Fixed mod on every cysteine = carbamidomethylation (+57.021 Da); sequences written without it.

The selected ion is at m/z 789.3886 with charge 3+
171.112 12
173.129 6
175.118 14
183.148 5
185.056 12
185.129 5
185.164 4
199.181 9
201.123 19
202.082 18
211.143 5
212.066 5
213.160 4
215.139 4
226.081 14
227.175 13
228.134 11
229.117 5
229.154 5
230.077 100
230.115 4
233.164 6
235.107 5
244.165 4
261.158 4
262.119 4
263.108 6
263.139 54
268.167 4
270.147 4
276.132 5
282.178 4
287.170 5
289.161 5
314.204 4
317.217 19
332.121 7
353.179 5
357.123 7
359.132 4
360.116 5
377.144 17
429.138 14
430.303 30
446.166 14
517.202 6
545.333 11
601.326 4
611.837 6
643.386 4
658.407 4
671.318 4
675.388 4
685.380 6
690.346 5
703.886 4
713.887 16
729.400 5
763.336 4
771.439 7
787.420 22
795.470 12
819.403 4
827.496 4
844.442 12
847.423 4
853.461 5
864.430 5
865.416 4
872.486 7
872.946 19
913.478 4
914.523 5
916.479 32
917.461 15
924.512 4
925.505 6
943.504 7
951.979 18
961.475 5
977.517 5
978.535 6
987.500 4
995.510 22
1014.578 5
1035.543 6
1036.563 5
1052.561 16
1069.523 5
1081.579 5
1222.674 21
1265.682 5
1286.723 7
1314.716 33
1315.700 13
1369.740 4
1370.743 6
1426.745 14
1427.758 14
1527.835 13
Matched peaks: 171.112 internal GI; 201.123 internal ID-28; 202.082 a2; 212.066 b2-18; 229.117 internal ID; 230.077 b2; 235.107 internal FS; 262.119 internal NF; 317.217 y3; 359.132 b3-18; 360.116 b3-17; 377.144 b3; 430.303 y4; 446.166 b4-18; 517.202 b5-18; 545.333 y5; 611.837 y11^2+; 658.407 y6; 685.380 y12^2+; 713.887 y13^2+; 787.420 y14^2+; 795.470 y7; 844.442 y15^2+; 864.430 y16-17^2+; 872.946 y16^2+; 916.479 y17^2+; 924.512 y8; 951.979 y18^2+; 995.510 y19^2+; 1035.543 y9-17; 1052.561 y9; 1222.674 y11; 1369.740 y12; 1370.743 y12 iso1; 1426.745 y13; 1427.758 y13 iso1
Best candidate: DNFSASGNFGFGIQEHIDLGIK, 99%
Mods: none; Formula: C106H156N28O34; Calculated mass: 2365.1339 Da; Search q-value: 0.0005; From protein: 60S ribosomal protein L11 (PSYICH_LOCUS5900, A0A9P0CUR4); Residues: 109-130; Taxon: Psylliodes chrysocephalus; Residues the ladder does not order: D1-N2, G12-I13, G20-K22

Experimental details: Source organism: Psylliodes chrysocephalus. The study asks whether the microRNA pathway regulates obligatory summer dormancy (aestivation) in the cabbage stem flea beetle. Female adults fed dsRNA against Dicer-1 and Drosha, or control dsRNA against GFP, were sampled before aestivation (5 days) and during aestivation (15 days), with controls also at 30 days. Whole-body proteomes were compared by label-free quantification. Experimental condition: material: whole body, adult females (pool of 4). Protease for the digest: trypsin. Precursors were fragmented using HCD; instrument: Q Exactive.